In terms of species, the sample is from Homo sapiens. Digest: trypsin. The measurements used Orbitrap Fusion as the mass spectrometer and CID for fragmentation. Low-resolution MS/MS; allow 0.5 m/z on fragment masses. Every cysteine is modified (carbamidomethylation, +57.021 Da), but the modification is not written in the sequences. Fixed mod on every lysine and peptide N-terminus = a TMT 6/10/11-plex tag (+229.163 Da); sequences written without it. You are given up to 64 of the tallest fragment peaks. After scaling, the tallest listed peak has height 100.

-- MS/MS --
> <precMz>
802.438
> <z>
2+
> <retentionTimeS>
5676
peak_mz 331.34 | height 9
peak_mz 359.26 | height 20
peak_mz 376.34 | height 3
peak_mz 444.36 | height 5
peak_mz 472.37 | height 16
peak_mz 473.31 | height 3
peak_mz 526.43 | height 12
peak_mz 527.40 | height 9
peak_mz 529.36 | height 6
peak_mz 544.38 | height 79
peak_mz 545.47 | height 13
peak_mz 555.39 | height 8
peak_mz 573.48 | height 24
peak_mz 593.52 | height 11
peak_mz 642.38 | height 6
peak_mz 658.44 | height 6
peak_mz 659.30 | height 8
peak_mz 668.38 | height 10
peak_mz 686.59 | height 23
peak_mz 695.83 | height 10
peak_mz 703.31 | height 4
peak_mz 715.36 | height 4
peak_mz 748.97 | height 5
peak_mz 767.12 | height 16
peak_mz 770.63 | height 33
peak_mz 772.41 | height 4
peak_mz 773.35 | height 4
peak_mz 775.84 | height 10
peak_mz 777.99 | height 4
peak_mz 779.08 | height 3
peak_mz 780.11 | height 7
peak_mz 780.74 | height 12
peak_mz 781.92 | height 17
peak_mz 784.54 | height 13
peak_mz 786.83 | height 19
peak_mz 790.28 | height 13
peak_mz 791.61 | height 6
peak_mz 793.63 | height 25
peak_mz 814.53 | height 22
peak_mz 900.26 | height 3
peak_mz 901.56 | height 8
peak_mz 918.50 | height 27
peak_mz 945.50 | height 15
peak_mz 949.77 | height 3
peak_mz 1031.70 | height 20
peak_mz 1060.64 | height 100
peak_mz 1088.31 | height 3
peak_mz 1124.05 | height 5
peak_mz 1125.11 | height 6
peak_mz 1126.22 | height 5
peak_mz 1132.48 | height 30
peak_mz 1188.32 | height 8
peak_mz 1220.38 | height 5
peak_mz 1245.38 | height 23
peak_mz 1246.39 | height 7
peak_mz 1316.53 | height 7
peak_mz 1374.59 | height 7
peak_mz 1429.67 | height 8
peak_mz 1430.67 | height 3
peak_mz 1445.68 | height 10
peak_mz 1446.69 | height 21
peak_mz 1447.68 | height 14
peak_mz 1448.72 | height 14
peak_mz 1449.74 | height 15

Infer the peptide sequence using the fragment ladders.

Converting the precursor at m/z 802.438 (2+) to neutral mass gives 1602.861 Da.

y series, read from the C-terminus, starting from water plus a proton (19.018):
y? 544.38: +525.36 = an open gap
y? 659.30: +114.92 = D
y? 790.28: +130.98 = M
y? 918.50: +128.22 = Q
y? 1031.70: +113.20 = L/I
y? 1132.48: +100.78 = T
From the last y ion to the intact peptide (MH+): 471.39 = perhaps E + L/I, or N + Q, after taking off the terminal +229.16 (order unknown)

The b series goes from the N-terminus, and its starting value is a proton (1.007):
b1 359.26: +358.25 = E with the terminal +229.16
b2 472.37: +113.11 = L/I
b3 573.48: +101.11 = T
b4 686.59: +113.11 = L/I
b5 814.53: +127.94 = Q
b6 945.50: +130.97 = M
b7 1060.64: +115.14 = D
b9 1316.53: +255.89 = a mass that would fit Q + Q
b10 1429.67: +113.14 = L/I
Taking water and the last b ion from MH+ leaves 156.19 = R

These singly charged ions give only part of the sequence: ELTLQMD[255.89 Da]LR. Any L could be I.

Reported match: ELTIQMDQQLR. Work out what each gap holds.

QQ weighs 256.117, for the gap of 255.89.
The whole peptide comes to 1602.860 Da, against 1602.861 measured.

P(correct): 99%
Fragment matches:
a1 331.34
b1 359.26
a2 444.36
b2 472.37
b2 M+1 473.31
y4-H2O 526.43
y4 544.38
b3-H2O 555.39
b3 573.48
y5-NH3 642.38
a4 658.44
y5 659.30
b4-H2O 668.38
b4 686.59
y6-H2O 772.41
y6 790.28
precursor-H2O^2 793.63
b5 814.53
y7-NH3 901.56
y7 918.50
b6 945.50
y8 1031.70
b7 1060.64
y9 1132.48
b9 1316.53
b10 1429.67
b10 M+1 1430.67